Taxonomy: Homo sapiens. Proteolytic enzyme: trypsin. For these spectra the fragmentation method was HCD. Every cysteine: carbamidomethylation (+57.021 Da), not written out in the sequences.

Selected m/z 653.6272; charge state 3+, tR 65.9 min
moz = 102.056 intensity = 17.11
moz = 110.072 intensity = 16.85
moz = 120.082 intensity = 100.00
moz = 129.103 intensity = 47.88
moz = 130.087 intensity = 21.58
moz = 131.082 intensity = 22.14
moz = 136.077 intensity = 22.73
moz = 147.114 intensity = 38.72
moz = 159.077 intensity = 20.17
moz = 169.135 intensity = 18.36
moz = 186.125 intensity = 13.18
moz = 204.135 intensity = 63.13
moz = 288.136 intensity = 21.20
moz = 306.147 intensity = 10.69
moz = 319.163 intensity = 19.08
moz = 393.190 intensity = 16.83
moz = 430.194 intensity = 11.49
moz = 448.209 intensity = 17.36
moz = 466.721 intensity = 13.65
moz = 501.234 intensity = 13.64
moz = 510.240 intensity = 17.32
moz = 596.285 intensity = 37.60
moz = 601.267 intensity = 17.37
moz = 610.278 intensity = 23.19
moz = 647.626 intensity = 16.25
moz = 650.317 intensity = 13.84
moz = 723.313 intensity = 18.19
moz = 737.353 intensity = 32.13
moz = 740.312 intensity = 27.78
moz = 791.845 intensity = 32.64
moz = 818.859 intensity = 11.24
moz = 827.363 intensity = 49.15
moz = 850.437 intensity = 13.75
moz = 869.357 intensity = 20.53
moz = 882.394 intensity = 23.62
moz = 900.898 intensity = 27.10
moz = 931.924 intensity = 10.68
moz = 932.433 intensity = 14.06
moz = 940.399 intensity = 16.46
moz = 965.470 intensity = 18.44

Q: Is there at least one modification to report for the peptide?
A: No.

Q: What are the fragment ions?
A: y1 +K = 147.11, y2 +G = 204.14, y3 +D = 319.16, y4 +E = 448.21, y6 +YE = 740.31, y7 +E = 869.36, y8 +A = 940.40, y12++ = 723.31, y13++ +H = 791.85, y14++ +A = 827.36, y15++ +F = 900.90, b2 +GT = 159.08, b3 +F = 306.15, b7++ = 393.19, b8 +F = 932.43, b8++ = 466.72, b9++ +S = 510.24, b11++ +AE = 610.28, y1-H2O = 129.10, y1-NH3 = 130.09, y2-H2O = 186.13, y4-H2O = 430.19, y14-NH3++ = 818.86, b3-H2O = 288.14, b9-H2O++ = 501.23, a2 = 131.08, precursor-H2O+++ = 647.63, imm E = 102.06, imm H = 110.07, imm F = 120.08, imm Y = 136.08

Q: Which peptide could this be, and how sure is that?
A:
1. GTFAHRDFSAEYEEDGK, probability 0.99